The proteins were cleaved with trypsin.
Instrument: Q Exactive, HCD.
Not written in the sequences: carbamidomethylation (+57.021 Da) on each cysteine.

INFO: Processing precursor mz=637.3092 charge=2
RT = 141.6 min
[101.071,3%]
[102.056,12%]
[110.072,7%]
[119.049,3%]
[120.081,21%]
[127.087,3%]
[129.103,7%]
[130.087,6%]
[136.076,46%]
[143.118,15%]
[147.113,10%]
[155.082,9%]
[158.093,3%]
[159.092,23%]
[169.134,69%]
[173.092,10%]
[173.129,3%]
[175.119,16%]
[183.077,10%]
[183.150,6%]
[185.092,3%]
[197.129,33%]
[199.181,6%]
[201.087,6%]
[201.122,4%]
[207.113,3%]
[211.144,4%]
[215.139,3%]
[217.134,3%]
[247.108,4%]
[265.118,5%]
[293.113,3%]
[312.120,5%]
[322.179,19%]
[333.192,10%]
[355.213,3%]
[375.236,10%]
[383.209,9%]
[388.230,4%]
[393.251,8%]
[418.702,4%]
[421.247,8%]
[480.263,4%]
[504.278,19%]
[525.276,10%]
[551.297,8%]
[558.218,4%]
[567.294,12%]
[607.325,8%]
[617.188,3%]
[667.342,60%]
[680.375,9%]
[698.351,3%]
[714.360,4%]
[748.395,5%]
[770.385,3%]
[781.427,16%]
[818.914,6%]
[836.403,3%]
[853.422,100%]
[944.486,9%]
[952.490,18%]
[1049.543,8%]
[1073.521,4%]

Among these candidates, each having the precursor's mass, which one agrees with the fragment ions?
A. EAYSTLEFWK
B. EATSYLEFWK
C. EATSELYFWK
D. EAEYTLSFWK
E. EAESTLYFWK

D, that is, EAEYTLSFWK. The number of matched b and y ions is 5 for A, 5 for B, 5 for C, 9 for D and 6 for E.

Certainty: 0.99
Annotated peaks: 102.056 = a1 | 120.081 = immonium F | 129.103 = y1-H2O | 130.087 = y1-NH3 | 136.076 = immonium Y | 147.113 = y1 | 159.092 = immonium W | 173.092 = a2 | 183.077 = b2-H2O | 201.087 = b2 | 312.120 = b3-H2O | 333.192 = y2 | 480.263 = y3 | 567.294 = y4 | 680.375 = y5 | 781.427 = y6 | 944.486 = y7 | 1073.521 = y8